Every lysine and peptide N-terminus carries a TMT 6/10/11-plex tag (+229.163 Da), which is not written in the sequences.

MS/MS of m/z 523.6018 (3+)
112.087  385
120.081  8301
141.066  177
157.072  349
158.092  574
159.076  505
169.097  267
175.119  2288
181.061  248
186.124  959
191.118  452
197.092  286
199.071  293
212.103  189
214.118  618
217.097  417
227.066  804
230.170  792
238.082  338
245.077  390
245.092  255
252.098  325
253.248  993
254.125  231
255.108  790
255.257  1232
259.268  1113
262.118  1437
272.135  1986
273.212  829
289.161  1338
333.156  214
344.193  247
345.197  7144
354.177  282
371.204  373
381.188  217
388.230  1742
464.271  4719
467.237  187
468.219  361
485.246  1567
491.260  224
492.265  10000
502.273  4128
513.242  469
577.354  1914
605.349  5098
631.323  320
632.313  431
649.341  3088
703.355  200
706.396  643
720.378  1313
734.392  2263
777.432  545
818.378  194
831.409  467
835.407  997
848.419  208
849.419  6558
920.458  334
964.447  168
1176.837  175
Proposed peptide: DFLEDAFNVNR - 99%
PTMs: only the fixed ones | Chemical formula: C67[13C]4H106N17[15N]O22 | Monoisotopic mass: 1567.7834 Da | Bond coverage: 10 of 10 | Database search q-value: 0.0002 | Residues whose order the peaks leave open: none
Interpreted peaks:
| m/z | ion |
|---|---|
| 112.087 | R-NH3 immonium |
| 120.081 | F immonium |
| 158.092 | y(1)-NH3 |
| 175.119 | y(1) |
| 186.124 | int(NV-CO) |
| 214.118 | int(NV) |
| 227.066 | int(ED-H2O) |
| 230.170 | intact tag |
| 245.077 | int(ED) |
| 262.118 | int(FN) |
| 272.135 | y(2)-NH3 |
| 289.161 | y(2) |
| 333.156 | int(AFN) |
| 345.197 | b(1) |
| 371.204 | y(3)-NH3 |
| 388.230 | y(3) |
| 464.271 | a(2) |
| 485.246 | y(4)-NH3 |
| 492.265 | b(2) |
| 502.273 | y(4) |
| 577.354 | a(3) |
| 605.349 | b(3) |
| 632.313 | y(5)-NH3 |
| 649.341 | y(5) |
| 703.355 | y(6)-NH3 |
| 706.396 | a(4) |
| 720.378 | y(6) |
| 734.392 | b(4) |
| 818.378 | y(7)-NH3 |
| 831.409 | b(5)-H2O |
| 835.407 | y(7) |
| 849.419 | b(5) |
| 920.458 | b(6) |
| 964.447 | y(8) |

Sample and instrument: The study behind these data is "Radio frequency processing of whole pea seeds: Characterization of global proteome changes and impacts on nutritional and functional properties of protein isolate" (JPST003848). Species sampled: Lathyrus oleraceus subsp. oleraceus. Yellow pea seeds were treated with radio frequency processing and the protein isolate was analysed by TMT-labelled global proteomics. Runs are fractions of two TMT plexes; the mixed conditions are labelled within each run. Sample conditions: material: seed protein isolate. Enzymatic digestion was performed using trypsin. For these measurements the instrument was Q Exactive.